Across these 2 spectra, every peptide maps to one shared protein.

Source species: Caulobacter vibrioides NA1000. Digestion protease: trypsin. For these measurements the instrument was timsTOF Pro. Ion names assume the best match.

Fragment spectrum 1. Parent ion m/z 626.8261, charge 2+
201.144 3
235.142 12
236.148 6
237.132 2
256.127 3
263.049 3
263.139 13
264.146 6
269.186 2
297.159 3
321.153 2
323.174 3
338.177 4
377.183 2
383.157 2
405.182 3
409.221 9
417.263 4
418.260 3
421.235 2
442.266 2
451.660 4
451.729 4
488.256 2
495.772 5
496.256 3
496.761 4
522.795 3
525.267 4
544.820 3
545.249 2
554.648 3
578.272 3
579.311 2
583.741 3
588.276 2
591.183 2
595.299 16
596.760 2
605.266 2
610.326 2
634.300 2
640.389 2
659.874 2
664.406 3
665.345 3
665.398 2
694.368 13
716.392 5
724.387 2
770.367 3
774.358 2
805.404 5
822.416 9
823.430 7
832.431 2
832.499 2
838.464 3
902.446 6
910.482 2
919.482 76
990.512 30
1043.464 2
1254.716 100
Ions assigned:
- y7, 919.482
- y8, 990.512
- y4, 595.299
- b2, 263.139
- y5, 694.368
- a2, 235.142
- y3, 409.221
- y6, 822.416
- y7-NH3, 902.446
- y6-NH3, 805.404
- y2, 338.177
- y7-NH3++, 451.729
- y4-NH3, 578.272
- y2-NH3, 321.153
Peptide: YVAPQVWAYR
Certainty: 0.99

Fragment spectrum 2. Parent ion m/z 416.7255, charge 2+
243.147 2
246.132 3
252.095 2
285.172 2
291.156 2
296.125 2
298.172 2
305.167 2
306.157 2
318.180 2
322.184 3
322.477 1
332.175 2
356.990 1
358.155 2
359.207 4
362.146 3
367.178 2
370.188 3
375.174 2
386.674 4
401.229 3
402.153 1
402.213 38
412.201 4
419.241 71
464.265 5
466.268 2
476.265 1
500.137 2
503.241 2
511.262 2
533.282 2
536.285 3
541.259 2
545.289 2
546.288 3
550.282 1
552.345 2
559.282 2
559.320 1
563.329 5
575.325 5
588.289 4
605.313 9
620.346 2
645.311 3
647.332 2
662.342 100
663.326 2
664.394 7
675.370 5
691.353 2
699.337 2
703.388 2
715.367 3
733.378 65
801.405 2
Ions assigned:
- y5, 662.342
- y3, 419.241
- y6, 733.378
- y3-NH3, 402.213
- y4, 605.313
- y4-NH3, 588.289
- y3-H2O, 401.229
- y5-NH3, 645.311
- y2, 322.184
- y2-NH3, 305.167
- b5, 511.262
Peptide: VAGWPFR
Certainty: 0.99

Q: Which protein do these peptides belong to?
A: Lipid-A-disaccharide synthase (lpxB, A0A0H3C7X4).

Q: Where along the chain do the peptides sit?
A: YVAPQVWAYR (125-134), VAGWPFR (249-255).

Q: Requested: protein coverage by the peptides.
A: 17 of 398 residues; coverage 4%.